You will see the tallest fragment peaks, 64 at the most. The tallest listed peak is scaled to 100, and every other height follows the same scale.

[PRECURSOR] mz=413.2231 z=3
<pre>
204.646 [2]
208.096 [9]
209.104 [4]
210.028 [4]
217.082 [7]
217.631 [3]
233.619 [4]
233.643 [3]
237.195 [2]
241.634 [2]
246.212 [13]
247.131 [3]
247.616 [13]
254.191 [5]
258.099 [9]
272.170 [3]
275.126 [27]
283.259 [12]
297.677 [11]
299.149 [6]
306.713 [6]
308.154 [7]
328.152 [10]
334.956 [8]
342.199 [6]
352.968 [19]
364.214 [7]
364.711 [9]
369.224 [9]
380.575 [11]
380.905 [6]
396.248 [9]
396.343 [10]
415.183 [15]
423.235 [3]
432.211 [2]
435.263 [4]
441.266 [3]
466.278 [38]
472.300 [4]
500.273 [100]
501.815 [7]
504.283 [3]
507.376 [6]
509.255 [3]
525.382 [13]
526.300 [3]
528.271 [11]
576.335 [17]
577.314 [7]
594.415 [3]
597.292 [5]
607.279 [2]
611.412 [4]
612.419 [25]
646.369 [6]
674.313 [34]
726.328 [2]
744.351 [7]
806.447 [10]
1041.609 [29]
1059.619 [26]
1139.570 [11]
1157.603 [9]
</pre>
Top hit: HHAS[+79.9663]ISELK[+4.0251]K[+4.0251] [99%]
Elemental formula: C50H77[2H]8N16O18P; Calculated monoisotopic mass: 1236.6468 Da; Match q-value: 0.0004; Protein match: Protein 4.1 (EPB41, P11171); Observed mass: 1236.647 Da
Marked peaks:
283.259  y2 +K[+4.0251]K[+4.0251]
396.343  y3 +L
525.382  y4 +E
612.419  y5 +S
306.713  y5++
275.126  b2 +HH
507.376  y4-H2O
254.191  y4-H2O++
501.815  y9-H3PO4++
328.152  b3-H2O
415.183  b4-H3PO4
208.096  b4-H3PO4++
528.271  b5-H3PO4
308.154  b6-H3PO4++
744.351  b7-H3PO4
247.131  a2

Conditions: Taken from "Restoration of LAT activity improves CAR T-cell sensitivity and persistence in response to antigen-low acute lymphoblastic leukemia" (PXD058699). In terms of species, the sample is from Homo sapiens. The digestion used trypsin. Mass spectrometer used: Q Exactive HF-X. Charge deconvolution was applied to those fragments whose charge was readable.